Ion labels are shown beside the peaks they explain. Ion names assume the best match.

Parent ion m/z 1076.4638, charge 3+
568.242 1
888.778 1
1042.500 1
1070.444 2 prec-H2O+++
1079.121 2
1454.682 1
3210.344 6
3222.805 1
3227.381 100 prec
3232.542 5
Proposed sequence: C[+57.0215]C[+57.0215]ESTSEDC[+57.0215]MASELPEHTIKIC[+57.0215]QNLSK
Confidence: toss-up
Precursor neutral mass: 3226.370 Da

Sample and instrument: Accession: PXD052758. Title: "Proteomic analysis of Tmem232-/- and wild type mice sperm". The biological source of the sample is Mus musculus. Digested with trypsin. Instrument of acquisition: timsTOF Pro. Fragments with a clear isotope pattern were recalculated as singly charged ions.